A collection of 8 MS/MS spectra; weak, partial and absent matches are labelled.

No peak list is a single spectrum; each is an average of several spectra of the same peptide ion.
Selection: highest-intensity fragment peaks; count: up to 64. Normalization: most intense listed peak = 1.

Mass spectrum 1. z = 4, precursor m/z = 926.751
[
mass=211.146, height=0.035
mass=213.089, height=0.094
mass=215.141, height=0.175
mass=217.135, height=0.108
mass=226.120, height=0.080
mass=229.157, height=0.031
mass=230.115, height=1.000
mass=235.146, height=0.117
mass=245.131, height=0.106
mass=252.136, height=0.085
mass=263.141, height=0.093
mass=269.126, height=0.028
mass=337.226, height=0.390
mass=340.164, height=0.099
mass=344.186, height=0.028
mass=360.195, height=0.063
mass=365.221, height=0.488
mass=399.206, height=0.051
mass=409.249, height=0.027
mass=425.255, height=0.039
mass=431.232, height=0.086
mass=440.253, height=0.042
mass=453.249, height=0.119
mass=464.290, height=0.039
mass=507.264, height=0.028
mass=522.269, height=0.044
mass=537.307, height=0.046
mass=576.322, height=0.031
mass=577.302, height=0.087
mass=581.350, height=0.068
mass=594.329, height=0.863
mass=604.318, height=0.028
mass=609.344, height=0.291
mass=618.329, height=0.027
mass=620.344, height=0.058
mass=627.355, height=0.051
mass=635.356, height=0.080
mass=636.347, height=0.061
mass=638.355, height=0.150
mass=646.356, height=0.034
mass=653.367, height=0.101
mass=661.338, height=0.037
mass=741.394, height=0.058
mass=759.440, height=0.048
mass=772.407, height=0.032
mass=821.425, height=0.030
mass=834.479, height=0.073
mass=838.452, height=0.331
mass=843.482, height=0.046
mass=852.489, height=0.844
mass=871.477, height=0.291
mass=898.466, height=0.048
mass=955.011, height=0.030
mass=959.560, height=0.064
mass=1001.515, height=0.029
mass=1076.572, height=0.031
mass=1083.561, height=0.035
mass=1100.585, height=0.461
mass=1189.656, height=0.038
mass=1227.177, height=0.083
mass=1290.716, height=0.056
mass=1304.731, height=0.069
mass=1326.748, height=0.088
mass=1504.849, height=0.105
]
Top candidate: IVKQHGHEEFIYLSGGILEVQPGNVTVLADTAIR, 0.60
Fragment matches:
[
mass=211.146, height=0.035 <none>
mass=213.089, height=0.094 <none>
mass=215.141, height=0.175 <none>
mass=217.135, height=0.108 <none>
mass=226.120, height=0.080 <none>
mass=229.157, height=0.031 <none>
mass=230.115, height=1.000 <none>
mass=235.146, height=0.117 <none>
mass=245.131, height=0.106 <none>
mass=252.136, height=0.085 <none>
mass=263.141, height=0.093 <none>
mass=269.126, height=0.028 <none>
mass=337.226, height=0.390 <none>
mass=340.164, height=0.099 <none>
mass=344.186, height=0.028 <none>
mass=360.195, height=0.063 <none>
mass=365.221, height=0.488 <none>
mass=399.206, height=0.051 <none>
mass=409.249, height=0.027 <none>
mass=425.255, height=0.039 <none>
mass=431.232, height=0.086 <none>
mass=440.253, height=0.042 <none>
mass=453.249, height=0.119 <none>
mass=464.290, height=0.039 <none>
mass=507.264, height=0.028 <none>
mass=522.269, height=0.044 <none>
mass=537.307, height=0.046 <none>
mass=576.322, height=0.031 <none>
mass=577.302, height=0.087 <none>
mass=581.350, height=0.068 <none>
mass=594.329, height=0.863 <none>
mass=604.318, height=0.028 <none>
mass=609.344, height=0.291 <none>
mass=618.329, height=0.027 <none>
mass=620.344, height=0.058 <none>
mass=627.355, height=0.051 <none>
mass=635.356, height=0.080 <none>
mass=636.347, height=0.061 <none>
mass=638.355, height=0.150 <none>
mass=646.356, height=0.034 <y6>
mass=653.367, height=0.101 <none>
mass=661.338, height=0.037 <none>
mass=741.394, height=0.058 <none>
mass=759.440, height=0.048 <y7>
mass=772.407, height=0.032 <none>
mass=821.425, height=0.030 <none>
mass=834.479, height=0.073 <none>
mass=838.452, height=0.331 <none>
mass=843.482, height=0.046 <none>
mass=852.489, height=0.844 <none>
mass=871.477, height=0.291 <none>
mass=898.466, height=0.048 <b16²⁺>
mass=955.011, height=0.030 <b17²⁺>
mass=959.560, height=0.064 <y9>
mass=1001.515, height=0.029 <none>
mass=1076.572, height=0.031 <none>
mass=1083.561, height=0.035 <none>
mass=1100.585, height=0.461 <none>
mass=1189.656, height=0.038 <none>
mass=1227.177, height=0.083 <none>
mass=1290.716, height=0.056 <none>
mass=1304.731, height=0.069 <none>
mass=1326.748, height=0.088 <y13>
mass=1504.849, height=0.105 <none>
]

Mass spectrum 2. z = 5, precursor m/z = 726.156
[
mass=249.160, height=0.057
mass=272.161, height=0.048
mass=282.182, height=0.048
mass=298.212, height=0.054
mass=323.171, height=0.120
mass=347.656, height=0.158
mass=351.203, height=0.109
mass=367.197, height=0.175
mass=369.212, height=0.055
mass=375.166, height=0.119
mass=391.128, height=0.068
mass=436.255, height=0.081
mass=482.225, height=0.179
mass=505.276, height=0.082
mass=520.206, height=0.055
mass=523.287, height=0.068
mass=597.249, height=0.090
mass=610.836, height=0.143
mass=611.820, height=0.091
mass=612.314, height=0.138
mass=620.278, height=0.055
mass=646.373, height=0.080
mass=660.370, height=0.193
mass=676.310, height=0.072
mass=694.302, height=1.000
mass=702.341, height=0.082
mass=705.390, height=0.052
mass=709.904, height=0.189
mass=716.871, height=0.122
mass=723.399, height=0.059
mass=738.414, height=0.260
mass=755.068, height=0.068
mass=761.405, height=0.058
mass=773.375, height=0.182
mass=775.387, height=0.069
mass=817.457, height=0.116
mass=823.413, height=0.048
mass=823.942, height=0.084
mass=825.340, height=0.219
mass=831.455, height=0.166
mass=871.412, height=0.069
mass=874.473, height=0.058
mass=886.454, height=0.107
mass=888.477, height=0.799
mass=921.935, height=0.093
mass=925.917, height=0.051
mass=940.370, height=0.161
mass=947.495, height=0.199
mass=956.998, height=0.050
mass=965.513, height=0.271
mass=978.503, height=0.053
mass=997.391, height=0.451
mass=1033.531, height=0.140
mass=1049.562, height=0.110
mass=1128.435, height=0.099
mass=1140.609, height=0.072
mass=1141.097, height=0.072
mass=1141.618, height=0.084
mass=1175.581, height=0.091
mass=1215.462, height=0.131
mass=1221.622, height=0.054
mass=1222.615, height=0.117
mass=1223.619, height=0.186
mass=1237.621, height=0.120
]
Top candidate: IIAVGHQHHLNVVGWN[Deamidated]PGPALSISMGDMPDDGYK, 0.90
Mods: deamidation on N16 | Chemical formula: C161H244N44O48S2 | Monoisotopic mass: 3625.7446 Da | Backbone bonds with an ion: 16 of 33
Fragment matches:
[
mass=249.160, height=0.057 <none>
mass=272.161, height=0.048 <internal-ALS>
mass=282.182, height=0.048 <internal-PAL>
mass=298.212, height=0.054 <b3>
mass=323.171, height=0.120 <internal-PGPA>
mass=347.656, height=0.158 <y6²⁺>
mass=351.203, height=0.109 <b7-H2O²⁺>
mass=367.197, height=0.175 <y3>
mass=369.212, height=0.055 <internal-PALS>
mass=375.166, height=0.119 <none>
mass=391.128, height=0.068 <internal-SMGD>
mass=436.255, height=0.081 <internal-PGPAL>
mass=482.225, height=0.179 <y4>
mass=505.276, height=0.082 <none>
mass=520.206, height=0.055 <none>
mass=523.287, height=0.068 <internal-PGPALS>
mass=597.249, height=0.090 <y5>
mass=610.836, height=0.143 <b11²⁺>
mass=611.820, height=0.091 <none>
mass=612.314, height=0.138 <none>
mass=620.278, height=0.055 <none>
mass=646.373, height=0.080 <none>
mass=660.370, height=0.193 <b12²⁺>
mass=676.310, height=0.072 <none>
mass=694.302, height=1.000 <y6>
mass=702.341, height=0.082 <none>
mass=705.390, height=0.052 <none>
mass=709.904, height=0.189 <b13²⁺>
mass=716.871, height=0.122 <none>
mass=723.399, height=0.059 <none>
mass=738.414, height=0.260 <b14²⁺>
mass=755.068, height=0.068 <none>
mass=761.405, height=0.058 <none>
mass=773.375, height=0.182 <none>
mass=775.387, height=0.069 <none>
mass=817.457, height=0.116 <none>
mass=823.413, height=0.048 <none>
mass=823.942, height=0.084 <none>
mass=825.340, height=0.219 <y7>
mass=831.455, height=0.166 <b15²⁺>
mass=871.412, height=0.069 <none>
mass=874.473, height=0.058 <none>
mass=886.454, height=0.107 <none>
mass=888.477, height=0.799 <none>
mass=921.935, height=0.093 <none>
mass=925.917, height=0.051 <y18²⁺>
mass=940.370, height=0.161 <y8>
mass=947.495, height=0.199 <none>
mass=956.998, height=0.050 <b18-H2O²⁺>
mass=965.513, height=0.271 <none>
mass=978.503, height=0.053 <none>
mass=997.391, height=0.451 <y9>
mass=1033.531, height=0.140 <none>
mass=1049.562, height=0.110 <none>
mass=1128.435, height=0.099 <y10>
mass=1140.609, height=0.072 <none>
mass=1141.097, height=0.072 <b22-H2O²⁺>
mass=1141.618, height=0.084 <b22-H2O²⁺ isotope>
mass=1175.581, height=0.091 <none>
mass=1215.462, height=0.131 <y11>
mass=1221.622, height=0.054 <none>
mass=1222.615, height=0.117 <none>
mass=1223.619, height=0.186 <none>
mass=1237.621, height=0.120 <none>
]

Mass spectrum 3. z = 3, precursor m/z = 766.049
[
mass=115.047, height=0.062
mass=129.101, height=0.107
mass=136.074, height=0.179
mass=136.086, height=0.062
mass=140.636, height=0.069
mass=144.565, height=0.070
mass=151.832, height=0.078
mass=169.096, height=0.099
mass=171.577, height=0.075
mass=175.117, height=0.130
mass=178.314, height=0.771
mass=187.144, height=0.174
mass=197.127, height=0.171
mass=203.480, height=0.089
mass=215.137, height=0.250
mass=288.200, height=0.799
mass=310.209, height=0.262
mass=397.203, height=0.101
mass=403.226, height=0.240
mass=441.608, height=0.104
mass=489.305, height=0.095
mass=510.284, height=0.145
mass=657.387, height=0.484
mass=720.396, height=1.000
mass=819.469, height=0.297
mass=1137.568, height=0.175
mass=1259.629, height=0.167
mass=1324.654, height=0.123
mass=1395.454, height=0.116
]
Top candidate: ITLEALNAM[Oxidation]GEGNM[Oxidation]VGFLDIR, 0.90
Mods: oxidation on M9 and oxidation on M14 | Chemical formula: C98H162N26O33S2 | Monoisotopic mass: 2295.1239 Da | Backbone bonds with an ion: 7 of 20
Fragment matches:
[
mass=115.047, height=0.062 <none>
mass=129.101, height=0.107 <none>
mass=136.074, height=0.179 <none>
mass=136.086, height=0.062 <none>
mass=140.636, height=0.069 <none>
mass=144.565, height=0.070 <none>
mass=151.832, height=0.078 <none>
mass=169.096, height=0.099 <none>
mass=171.577, height=0.075 <none>
mass=175.117, height=0.130 <y1>
mass=178.314, height=0.771 <none>
mass=187.144, height=0.174 <a2>
mass=197.127, height=0.171 <b2-H2O>
mass=203.480, height=0.089 <none>
mass=215.137, height=0.250 <b2>
mass=288.200, height=0.799 <y2>
mass=310.209, height=0.262 <b3-H2O>
mass=397.203, height=0.101 <none>
mass=403.226, height=0.240 <y3>
mass=441.608, height=0.104 <none>
mass=489.305, height=0.095 <none>
mass=510.284, height=0.145 <b5-H2O>
mass=657.387, height=0.484 <none>
mass=720.396, height=1.000 <y6>
mass=819.469, height=0.297 <y7>
mass=1137.568, height=0.175 <y10>
mass=1259.629, height=0.167 <y12-CH4SO>
mass=1324.654, height=0.123 <none>
mass=1395.454, height=0.116 <none>
]

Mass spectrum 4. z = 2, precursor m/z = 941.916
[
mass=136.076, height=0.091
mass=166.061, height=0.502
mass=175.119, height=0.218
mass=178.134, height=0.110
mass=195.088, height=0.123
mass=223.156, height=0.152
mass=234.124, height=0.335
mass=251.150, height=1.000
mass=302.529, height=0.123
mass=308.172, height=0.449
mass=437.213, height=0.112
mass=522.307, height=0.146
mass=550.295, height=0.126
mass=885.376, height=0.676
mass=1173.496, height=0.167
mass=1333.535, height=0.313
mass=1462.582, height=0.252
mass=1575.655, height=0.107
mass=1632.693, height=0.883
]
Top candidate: IHGLEC[Carbamidomethyl]TC[Carbamidomethyl]C[Carbamidomethyl]TESFIR, 0.99
Mods: carbamidomethylation on C6, carbamidomethylation on C8 and carbamidomethylation on C9 | Chemical formula: C77H123N23O26S3 | Monoisotopic mass: 1881.8172 Da | Backbone bonds with an ion: 8 of 14
Fragment matches:
[
mass=136.076, height=0.091 <none>
mass=166.061, height=0.502 <none>
mass=175.119, height=0.218 <y1>
mass=178.134, height=0.110 <none>
mass=195.088, height=0.123 <internal-HG>
mass=223.156, height=0.152 <a2>
mass=234.124, height=0.335 <none>
mass=251.150, height=1.000 <b2>
mass=302.529, height=0.123 <none>
mass=308.172, height=0.449 <b3>
mass=437.213, height=0.112 <internal-HGLE>
mass=522.307, height=0.146 <y4>
mass=550.295, height=0.126 <b5>
mass=885.376, height=0.676 <y14²⁺>
mass=1173.496, height=0.167 <y9>
mass=1333.535, height=0.313 <y10>
mass=1462.582, height=0.252 <y11>
mass=1575.655, height=0.107 <y12>
mass=1632.693, height=0.883 <y13>
]

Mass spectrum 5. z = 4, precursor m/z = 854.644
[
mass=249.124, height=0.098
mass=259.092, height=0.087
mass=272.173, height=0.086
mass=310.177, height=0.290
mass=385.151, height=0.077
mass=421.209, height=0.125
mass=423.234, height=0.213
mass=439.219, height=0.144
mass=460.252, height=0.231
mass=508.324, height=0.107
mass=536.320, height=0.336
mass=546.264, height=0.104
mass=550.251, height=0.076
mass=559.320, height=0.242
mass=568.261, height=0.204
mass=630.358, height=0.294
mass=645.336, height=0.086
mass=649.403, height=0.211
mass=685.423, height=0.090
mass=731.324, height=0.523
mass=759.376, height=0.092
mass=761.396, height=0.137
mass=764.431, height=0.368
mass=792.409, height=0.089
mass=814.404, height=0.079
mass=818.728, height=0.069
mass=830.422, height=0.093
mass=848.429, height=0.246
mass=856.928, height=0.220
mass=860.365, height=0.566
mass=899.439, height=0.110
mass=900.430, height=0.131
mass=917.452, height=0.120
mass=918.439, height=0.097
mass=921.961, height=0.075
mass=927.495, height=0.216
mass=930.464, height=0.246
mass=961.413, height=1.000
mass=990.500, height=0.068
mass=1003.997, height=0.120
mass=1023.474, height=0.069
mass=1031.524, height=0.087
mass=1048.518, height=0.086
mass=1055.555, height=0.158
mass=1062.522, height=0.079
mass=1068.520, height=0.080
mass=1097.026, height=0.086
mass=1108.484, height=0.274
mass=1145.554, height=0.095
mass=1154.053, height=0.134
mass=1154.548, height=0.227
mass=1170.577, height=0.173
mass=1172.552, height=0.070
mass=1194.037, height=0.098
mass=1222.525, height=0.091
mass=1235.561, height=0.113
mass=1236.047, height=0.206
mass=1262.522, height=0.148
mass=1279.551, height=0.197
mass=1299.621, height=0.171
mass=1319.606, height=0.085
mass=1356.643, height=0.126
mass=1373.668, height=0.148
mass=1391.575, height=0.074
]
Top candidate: IATHILDYQDEGKVEFFEGN[Deamidated]FTEYEEYK, 0.99
Mods: deamidation on N20 | Chemical formula: C157H219N33O53 | Monoisotopic mass: 3414.5456 Da | Backbone bonds with an ion: 22 of 27
Fragment matches:
[
mass=249.124, height=0.098 <internal-FT>
mass=259.092, height=0.087 <internal-EE>
mass=272.173, height=0.086 <none>
mass=310.177, height=0.290 <y2>
mass=385.151, height=0.077 <none>
mass=421.209, height=0.125 <y3-H2O>
mass=423.234, height=0.213 <b4>
mass=439.219, height=0.144 <y3>
mass=460.252, height=0.231 <none>
mass=508.324, height=0.107 <a5>
mass=536.320, height=0.336 <b5>
mass=546.264, height=0.104 <none>
mass=550.251, height=0.076 <y4-H2O>
mass=559.320, height=0.242 <none>
mass=568.261, height=0.204 <y4>
mass=630.358, height=0.294 <none>
mass=645.336, height=0.086 <none>
mass=649.403, height=0.211 <b6>
mass=685.423, height=0.090 <none>
mass=731.324, height=0.523 <y5>
mass=759.376, height=0.092 <none>
mass=761.396, height=0.137 <none>
mass=764.431, height=0.368 <b7>
mass=792.409, height=0.089 <b14²⁺>
mass=814.404, height=0.079 <none>
mass=818.728, height=0.069 <none>
mass=830.422, height=0.093 <none>
mass=848.429, height=0.246 <none>
mass=856.928, height=0.220 <b15²⁺>
mass=860.365, height=0.566 <y6>
mass=899.439, height=0.110 <none>
mass=900.430, height=0.131 <none>
mass=917.452, height=0.120 <none>
mass=918.439, height=0.097 <none>
mass=921.961, height=0.075 <none>
mass=927.495, height=0.216 <b8>
mass=930.464, height=0.246 <b16²⁺>
mass=961.413, height=1.000 <y7>
mass=990.500, height=0.068 <none>
mass=1003.997, height=0.120 <b17²⁺>
mass=1023.474, height=0.069 <none>
mass=1031.524, height=0.087 <none>
mass=1048.518, height=0.086 <none>
mass=1055.555, height=0.158 <b9>
mass=1062.522, height=0.079 <none>
mass=1068.520, height=0.080 <b18²⁺>
mass=1097.026, height=0.086 <b19²⁺>
mass=1108.484, height=0.274 <y8>
mass=1145.554, height=0.095 <none>
mass=1154.053, height=0.134 <none>
mass=1154.548, height=0.227 <b20²⁺>
mass=1170.577, height=0.173 <b10>
mass=1172.552, height=0.070 <none>
mass=1194.037, height=0.098 <none>
mass=1222.525, height=0.091 <none>
mass=1235.561, height=0.113 <none>
mass=1236.047, height=0.206 <none>
mass=1262.522, height=0.148 <y10-H2O>
mass=1279.551, height=0.197 <none>
mass=1299.621, height=0.171 <b11>
mass=1319.606, height=0.085 <none>
mass=1356.643, height=0.126 <b12>
mass=1373.668, height=0.148 <none>
mass=1391.575, height=0.074 <y11-H2O>
]

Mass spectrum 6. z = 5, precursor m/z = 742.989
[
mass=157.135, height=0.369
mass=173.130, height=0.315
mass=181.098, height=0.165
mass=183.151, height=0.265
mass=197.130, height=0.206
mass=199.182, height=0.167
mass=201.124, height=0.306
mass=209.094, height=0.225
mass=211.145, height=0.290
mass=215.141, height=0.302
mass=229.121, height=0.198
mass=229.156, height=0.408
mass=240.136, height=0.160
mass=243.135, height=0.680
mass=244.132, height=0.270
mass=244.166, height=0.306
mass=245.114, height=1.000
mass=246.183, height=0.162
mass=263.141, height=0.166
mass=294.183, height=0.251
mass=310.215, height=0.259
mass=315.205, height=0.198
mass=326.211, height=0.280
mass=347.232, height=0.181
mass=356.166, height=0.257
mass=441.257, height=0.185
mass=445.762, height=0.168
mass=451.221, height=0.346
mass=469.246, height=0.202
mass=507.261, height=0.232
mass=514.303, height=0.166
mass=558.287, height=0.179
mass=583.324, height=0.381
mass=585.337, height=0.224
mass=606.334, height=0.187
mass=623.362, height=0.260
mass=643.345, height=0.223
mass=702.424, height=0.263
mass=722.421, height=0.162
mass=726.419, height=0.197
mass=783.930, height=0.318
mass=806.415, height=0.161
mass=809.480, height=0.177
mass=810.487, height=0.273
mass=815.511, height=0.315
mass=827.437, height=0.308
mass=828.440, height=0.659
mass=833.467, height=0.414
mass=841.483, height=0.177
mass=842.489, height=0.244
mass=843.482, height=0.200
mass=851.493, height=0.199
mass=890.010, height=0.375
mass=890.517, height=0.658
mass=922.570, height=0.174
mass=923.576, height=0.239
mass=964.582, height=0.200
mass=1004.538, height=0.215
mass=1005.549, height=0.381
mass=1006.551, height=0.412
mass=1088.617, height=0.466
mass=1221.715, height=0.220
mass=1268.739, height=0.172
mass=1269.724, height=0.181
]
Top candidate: ISGYMLESALEAGLAAAGLSALFTGPMPTPAVAYLTR, 0.60
Fragment matches:
[
mass=157.135, height=0.369 <none>
mass=173.130, height=0.315 <a2>
mass=181.098, height=0.165 <none>
mass=183.151, height=0.265 <none>
mass=197.130, height=0.206 <none>
mass=199.182, height=0.167 <none>
mass=201.124, height=0.306 <b2>
mass=209.094, height=0.225 <none>
mass=211.145, height=0.290 <none>
mass=215.141, height=0.302 <none>
mass=229.121, height=0.198 <none>
mass=229.156, height=0.408 <none>
mass=240.136, height=0.160 <b3-H2O>
mass=243.135, height=0.680 <none>
mass=244.132, height=0.270 <none>
mass=244.166, height=0.306 <none>
mass=245.114, height=1.000 <none>
mass=246.183, height=0.162 <none>
mass=263.141, height=0.166 <none>
mass=294.183, height=0.251 <none>
mass=310.215, height=0.259 <none>
mass=315.205, height=0.198 <none>
mass=326.211, height=0.280 <none>
mass=347.232, height=0.181 <none>
mass=356.166, height=0.257 <none>
mass=441.257, height=0.185 <none>
mass=445.762, height=0.168 <y8²⁺>
mass=451.221, height=0.346 <none>
mass=469.246, height=0.202 <none>
mass=507.261, height=0.232 <none>
mass=514.303, height=0.166 <none>
mass=558.287, height=0.179 <none>
mass=583.324, height=0.381 <none>
mass=585.337, height=0.224 <none>
mass=606.334, height=0.187 <y5-NH3>
mass=623.362, height=0.260 <none>
mass=643.345, height=0.223 <none>
mass=702.424, height=0.263 <none>
mass=722.421, height=0.162 <y6>
mass=726.419, height=0.197 <none>
mass=783.930, height=0.318 <none>
mass=806.415, height=0.161 <none>
mass=809.480, height=0.177 <none>
mass=810.487, height=0.273 <none>
mass=815.511, height=0.315 <none>
mass=827.437, height=0.308 <none>
mass=828.440, height=0.659 <none>
mass=833.467, height=0.414 <none>
mass=841.483, height=0.177 <none>
mass=842.489, height=0.244 <none>
mass=843.482, height=0.200 <none>
mass=851.493, height=0.199 <none>
mass=890.010, height=0.375 <none>
mass=890.517, height=0.658 <y8>
mass=922.570, height=0.174 <none>
mass=923.576, height=0.239 <none>
mass=964.582, height=0.200 <none>
mass=1004.538, height=0.215 <none>
mass=1005.549, height=0.381 <none>
mass=1006.551, height=0.412 <none>
mass=1088.617, height=0.466 <y10>
mass=1221.715, height=0.220 <none>
mass=1268.739, height=0.172 <none>
mass=1269.724, height=0.181 <none>
]

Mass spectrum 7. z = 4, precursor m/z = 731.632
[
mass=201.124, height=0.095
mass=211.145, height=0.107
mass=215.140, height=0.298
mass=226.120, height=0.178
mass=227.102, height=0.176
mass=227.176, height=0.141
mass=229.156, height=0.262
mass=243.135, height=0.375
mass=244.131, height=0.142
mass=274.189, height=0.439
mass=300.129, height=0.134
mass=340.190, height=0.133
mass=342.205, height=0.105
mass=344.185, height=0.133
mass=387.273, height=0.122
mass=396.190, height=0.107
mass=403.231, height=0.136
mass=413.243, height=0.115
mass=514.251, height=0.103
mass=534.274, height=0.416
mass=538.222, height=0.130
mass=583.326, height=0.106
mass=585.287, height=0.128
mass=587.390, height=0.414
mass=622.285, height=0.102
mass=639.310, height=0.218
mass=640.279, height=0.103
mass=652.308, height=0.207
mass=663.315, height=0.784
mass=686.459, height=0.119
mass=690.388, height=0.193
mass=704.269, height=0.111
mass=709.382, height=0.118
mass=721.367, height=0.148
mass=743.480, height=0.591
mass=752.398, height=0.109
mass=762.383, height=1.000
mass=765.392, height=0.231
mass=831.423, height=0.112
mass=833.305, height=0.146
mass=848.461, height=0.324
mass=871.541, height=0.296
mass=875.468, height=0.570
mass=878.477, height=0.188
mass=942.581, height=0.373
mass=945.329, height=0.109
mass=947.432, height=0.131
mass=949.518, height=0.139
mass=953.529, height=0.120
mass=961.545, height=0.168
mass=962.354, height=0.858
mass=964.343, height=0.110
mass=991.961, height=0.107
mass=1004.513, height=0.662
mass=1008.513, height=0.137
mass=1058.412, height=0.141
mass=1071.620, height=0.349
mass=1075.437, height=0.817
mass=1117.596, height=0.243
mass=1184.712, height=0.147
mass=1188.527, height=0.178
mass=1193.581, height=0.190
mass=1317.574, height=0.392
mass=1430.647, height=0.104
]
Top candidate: IIDALSPQGEVSPQANNDLLSAGMELLK, 0.90
Mods: none | Chemical formula: C126H211N33O44S | Monoisotopic mass: 2922.5008 Da | Backbone bonds with an ion: 7 of 27
Fragment matches:
[
mass=201.124, height=0.095 <none>
mass=211.145, height=0.107 <none>
mass=215.140, height=0.298 <none>
mass=226.120, height=0.178 <none>
mass=227.102, height=0.176 <none>
mass=227.176, height=0.141 <b2>
mass=229.156, height=0.262 <none>
mass=243.135, height=0.375 <none>
mass=244.131, height=0.142 <none>
mass=274.189, height=0.439 <none>
mass=300.129, height=0.134 <none>
mass=340.190, height=0.133 <none>
mass=342.205, height=0.105 <b3>
mass=344.185, height=0.133 <none>
mass=387.273, height=0.122 <none>
mass=396.190, height=0.107 <none>
mass=403.231, height=0.136 <none>
mass=413.243, height=0.115 <b4>
mass=514.251, height=0.103 <none>
mass=534.274, height=0.416 <none>
mass=538.222, height=0.130 <none>
mass=583.326, height=0.106 <none>
mass=585.287, height=0.128 <none>
mass=587.390, height=0.414 <none>
mass=622.285, height=0.102 <none>
mass=639.310, height=0.218 <none>
mass=640.279, height=0.103 <none>
mass=652.308, height=0.207 <none>
mass=663.315, height=0.784 <none>
mass=686.459, height=0.119 <none>
mass=690.388, height=0.193 <y6>
mass=704.269, height=0.111 <none>
mass=709.382, height=0.118 <y13²⁺>
mass=721.367, height=0.148 <none>
mass=743.480, height=0.591 <none>
mass=752.398, height=0.109 <none>
mass=762.383, height=1.000 <none>
mass=765.392, height=0.231 <none>
mass=831.423, height=0.112 <none>
mass=833.305, height=0.146 <none>
mass=848.461, height=0.324 <y8>
mass=871.541, height=0.296 <none>
mass=875.468, height=0.570 <none>
mass=878.477, height=0.188 <b9-NH3>
mass=942.581, height=0.373 <none>
mass=945.329, height=0.109 <none>
mass=947.432, height=0.131 <none>
mass=949.518, height=0.139 <none>
mass=953.529, height=0.120 <none>
mass=961.545, height=0.168 <y9>
mass=962.354, height=0.858 <none>
mass=964.343, height=0.110 <none>
mass=991.961, height=0.107 <none>
mass=1004.513, height=0.662 <none>
mass=1008.513, height=0.137 <none>
mass=1058.412, height=0.141 <none>
mass=1071.620, height=0.349 <none>
mass=1075.437, height=0.817 <none>
mass=1117.596, height=0.243 <none>
mass=1184.712, height=0.147 <none>
mass=1188.527, height=0.178 <none>
mass=1193.581, height=0.190 <none>
mass=1317.574, height=0.392 <none>
mass=1430.647, height=0.104 <none>
]

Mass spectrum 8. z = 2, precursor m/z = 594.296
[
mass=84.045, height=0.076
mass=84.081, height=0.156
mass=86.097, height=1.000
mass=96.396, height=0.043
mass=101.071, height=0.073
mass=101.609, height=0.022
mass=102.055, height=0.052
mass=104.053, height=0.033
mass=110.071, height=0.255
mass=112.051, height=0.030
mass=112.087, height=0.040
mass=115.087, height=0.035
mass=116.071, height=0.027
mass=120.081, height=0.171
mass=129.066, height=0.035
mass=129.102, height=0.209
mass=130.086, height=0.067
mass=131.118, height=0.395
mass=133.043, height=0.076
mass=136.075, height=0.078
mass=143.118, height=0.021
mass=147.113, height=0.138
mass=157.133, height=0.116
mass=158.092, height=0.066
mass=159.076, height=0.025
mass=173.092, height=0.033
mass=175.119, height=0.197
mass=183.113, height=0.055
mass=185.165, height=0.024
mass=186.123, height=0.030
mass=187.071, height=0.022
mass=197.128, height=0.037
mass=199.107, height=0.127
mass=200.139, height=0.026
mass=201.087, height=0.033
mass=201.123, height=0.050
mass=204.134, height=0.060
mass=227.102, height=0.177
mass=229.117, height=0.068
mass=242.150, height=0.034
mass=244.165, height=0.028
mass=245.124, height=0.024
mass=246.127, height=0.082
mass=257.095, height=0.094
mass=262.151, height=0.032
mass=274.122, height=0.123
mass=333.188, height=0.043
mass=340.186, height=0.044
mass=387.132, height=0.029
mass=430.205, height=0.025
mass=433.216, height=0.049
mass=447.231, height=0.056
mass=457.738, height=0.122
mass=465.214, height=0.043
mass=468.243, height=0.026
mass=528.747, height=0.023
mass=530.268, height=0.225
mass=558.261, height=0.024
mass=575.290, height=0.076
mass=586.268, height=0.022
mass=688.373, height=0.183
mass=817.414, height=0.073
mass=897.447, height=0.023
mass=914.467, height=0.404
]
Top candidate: IC[Carbamidomethyl]PELQNASR, 0.99
Mods: carbamidomethylation on C2 | Chemical formula: C48H82N16O17S | Monoisotopic mass: 1186.5765 Da | Backbone bonds with an ion: 8 of 9
Fragment matches:
[
mass=84.045, height=0.076 <immonium E-H2O>
mass=84.081, height=0.156 <none>
mass=86.097, height=1.000 <immonium L/I>
mass=96.396, height=0.043 <none>
mass=101.071, height=0.073 <immonium Q>
mass=101.609, height=0.022 <none>
mass=102.055, height=0.052 <immonium E>
mass=104.053, height=0.033 <none>
mass=110.071, height=0.255 <none>
mass=112.051, height=0.030 <none>
mass=112.087, height=0.040 <immonium R-NH3>
mass=115.087, height=0.035 <none>
mass=116.071, height=0.027 <none>
mass=120.081, height=0.171 <none>
mass=129.066, height=0.035 <none>
mass=129.102, height=0.209 <none>
mass=130.086, height=0.067 <none>
mass=131.118, height=0.395 <none>
mass=133.043, height=0.076 <immonium C(cam)>
mass=136.075, height=0.078 <none>
mass=143.118, height=0.021 <none>
mass=147.113, height=0.138 <none>
mass=157.133, height=0.116 <none>
mass=158.092, height=0.066 <y1-NH3>
mass=159.076, height=0.025 <internal-AS>
mass=173.092, height=0.033 <none>
mass=175.119, height=0.197 <y1>
mass=183.113, height=0.055 <none>
mass=185.165, height=0.024 <none>
mass=186.123, height=0.030 <none>
mass=187.071, height=0.022 <none>
mass=197.128, height=0.037 <none>
mass=199.107, height=0.127 <internal-PE-CO>
mass=200.139, height=0.026 <none>
mass=201.087, height=0.033 <none>
mass=201.123, height=0.050 <none>
mass=204.134, height=0.060 <none>
mass=227.102, height=0.177 <internal-PE>
mass=229.117, height=0.068 <none>
mass=242.150, height=0.034 <internal-LQ>
mass=244.165, height=0.028 <none>
mass=245.124, height=0.024 <y2-NH3>
mass=246.127, height=0.082 <a2>
mass=257.095, height=0.094 <none>
mass=262.151, height=0.032 <y2>
mass=274.122, height=0.123 <b2>
mass=333.188, height=0.043 <y3>
mass=340.186, height=0.044 <internal-PEL>
mass=387.132, height=0.029 <internal-C[Carbamidomethyl]PE>
mass=430.205, height=0.025 <y4-NH3>
mass=433.216, height=0.049 <none>
mass=447.231, height=0.056 <y4>
mass=457.738, height=0.122 <y8²⁺>
mass=465.214, height=0.043 <none>
mass=468.243, height=0.026 <internal-PELQ>
mass=528.747, height=0.023 <y9-H2O²⁺>
mass=530.268, height=0.225 <none>
mass=558.261, height=0.024 <y5-NH3>
mass=575.290, height=0.076 <y5>
mass=586.268, height=0.022 <none>
mass=688.373, height=0.183 <y6>
mass=817.414, height=0.073 <y7>
mass=897.447, height=0.023 <y8-NH3>
mass=914.467, height=0.404 <y8>
]

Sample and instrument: Source organism: Escherichia coli. The experiment used HCD for fragmentation.